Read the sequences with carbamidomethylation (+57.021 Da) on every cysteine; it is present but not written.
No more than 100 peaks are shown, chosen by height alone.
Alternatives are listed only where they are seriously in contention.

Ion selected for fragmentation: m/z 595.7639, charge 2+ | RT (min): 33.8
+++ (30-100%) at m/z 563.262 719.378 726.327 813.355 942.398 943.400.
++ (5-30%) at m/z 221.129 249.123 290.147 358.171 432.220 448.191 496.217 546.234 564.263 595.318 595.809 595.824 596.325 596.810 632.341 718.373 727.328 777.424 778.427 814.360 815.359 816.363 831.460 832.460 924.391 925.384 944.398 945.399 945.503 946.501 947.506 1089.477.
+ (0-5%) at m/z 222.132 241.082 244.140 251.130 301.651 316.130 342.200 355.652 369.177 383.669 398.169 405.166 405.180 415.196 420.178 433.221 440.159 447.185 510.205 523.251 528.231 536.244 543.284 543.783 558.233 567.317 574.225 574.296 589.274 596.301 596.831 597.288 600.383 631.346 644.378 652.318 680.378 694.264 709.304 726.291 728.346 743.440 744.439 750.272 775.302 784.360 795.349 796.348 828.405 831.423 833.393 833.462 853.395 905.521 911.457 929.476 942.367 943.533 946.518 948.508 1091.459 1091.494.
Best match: TFESYMQER
Match probability: 99%
PTMs: none; Formula: C51H75N13O18S; Monoisotopic mass: 1189.5074 Da; Error: +4.9 ppm; Cleavages seen: 6 of 8; From protein: TOM1-like protein 2 (XAT740_LOCUS26915, A0A815AZN2); Position in protein: 301-309; Observed mass: 1189.513 Da; Order taken from the database: Q7-R9
Identified fragments: 221.129 a2, 222.132 a2 isotope, 249.123 b2, 415.196 y3-NH3, 432.220 y3, 433.221 y3 isotope, 447.185 b4-H2O, 510.205 SYMQ internal, 546.234 y4-NH3, 563.262 y4, 564.263 y4 isotope, 709.304 y5-NH3, 726.327 y5, 727.328 y5 isotope, 795.349 y6-H2O, 796.348 y6-H2O isotope, 813.355 y6, 814.360 y6 isotope, 815.359 y6 2nd isotope, 816.363 y6 3rd isotope, 924.391 y7-H2O, 942.398 y7, 943.400 y7 isotope, 944.398 y7 2nd isotope, 945.399 y7 3rd isotope, 1089.477 y8
Probable second peptide in the scan: DKNLSLLDDR [z=2] - 290.147 y2, 358.171 b3, 718.373 y6, 831.460 y7, 945.503 y8

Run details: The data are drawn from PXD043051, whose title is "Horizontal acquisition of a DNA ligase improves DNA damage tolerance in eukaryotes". Sample: Adineta vaga. The sample: material: whole animal soluble protein extract. The enzyme used for digestion was trypsin. Spectra were acquired on timsTOF Pro.